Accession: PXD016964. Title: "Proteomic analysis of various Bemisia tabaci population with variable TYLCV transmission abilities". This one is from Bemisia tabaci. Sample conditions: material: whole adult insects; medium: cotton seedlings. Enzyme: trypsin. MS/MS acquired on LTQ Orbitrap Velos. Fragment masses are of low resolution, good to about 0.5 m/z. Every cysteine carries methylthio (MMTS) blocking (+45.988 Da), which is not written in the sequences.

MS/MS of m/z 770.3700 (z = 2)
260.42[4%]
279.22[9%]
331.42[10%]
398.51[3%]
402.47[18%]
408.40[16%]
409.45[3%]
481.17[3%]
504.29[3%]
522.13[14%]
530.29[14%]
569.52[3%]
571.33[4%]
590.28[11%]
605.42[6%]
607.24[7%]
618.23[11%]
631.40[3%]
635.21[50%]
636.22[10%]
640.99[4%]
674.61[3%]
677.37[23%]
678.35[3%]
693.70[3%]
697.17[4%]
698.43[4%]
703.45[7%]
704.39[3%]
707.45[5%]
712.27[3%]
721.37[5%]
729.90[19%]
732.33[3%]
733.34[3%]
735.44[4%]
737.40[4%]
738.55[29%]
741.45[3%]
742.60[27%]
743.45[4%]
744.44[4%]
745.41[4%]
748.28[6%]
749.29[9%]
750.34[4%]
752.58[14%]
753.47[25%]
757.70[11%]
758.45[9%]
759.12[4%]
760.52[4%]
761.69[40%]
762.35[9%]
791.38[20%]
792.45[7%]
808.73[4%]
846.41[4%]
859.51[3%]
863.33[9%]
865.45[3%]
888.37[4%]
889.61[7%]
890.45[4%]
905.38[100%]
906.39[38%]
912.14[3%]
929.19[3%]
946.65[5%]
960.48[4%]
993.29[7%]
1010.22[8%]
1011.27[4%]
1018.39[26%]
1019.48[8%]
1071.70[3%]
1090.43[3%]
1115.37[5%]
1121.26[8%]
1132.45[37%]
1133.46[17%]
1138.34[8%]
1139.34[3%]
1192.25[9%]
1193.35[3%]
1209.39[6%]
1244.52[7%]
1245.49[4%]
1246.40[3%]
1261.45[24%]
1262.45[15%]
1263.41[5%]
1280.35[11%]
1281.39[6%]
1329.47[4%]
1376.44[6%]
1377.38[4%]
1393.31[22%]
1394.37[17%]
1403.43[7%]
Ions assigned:
* 331.42 = y3
* 530.29 = y5
* 677.37 = y6
* 791.38 = y7
* 905.38 = y8
* 1018.39 = y9
* 1132.45 = y10
* 1261.45 = y11
* 279.22 = b2
* 522.13 = b4
* 635.21 = b5
* 749.29 = b6
* 863.33 = b7
* 1010.22 = b8
* 1138.34 = b9
* 1209.39 = b10
* 1280.35 = b11
* 888.37 = y8-NH3
* 1244.52 = y11-NH3
* 618.23 = b5-NH3
* 732.33 = b6-NH3
* 846.41 = b7-NH3
* 993.29 = b8-NH3
* 607.24 = a5
* 761.69 = parent-H2O²⁺
* 636.22 = b5+i
* 678.35 = y6+i
* 750.34 = b6+i
* 792.45 = y7+i
* 906.39 = y8+i
* 1011.27 = b8+i
* 1019.48 = y9+i
* 1133.46 = y10+i
* 1139.34 = b9+i
* 1245.49 = y11-NH3+i
* 1281.39 = b11+i
Peptide: MM[Oxidation]ENINNFQAAIK, 0.70 or M[Oxidation]MENINNFQAAIK, 0.25
Same sequence; the site is what is uncertain.
From protein: Transgelin (BEMITA_LOCUS6531, A0A9P0A9B9)
Residues: 75-87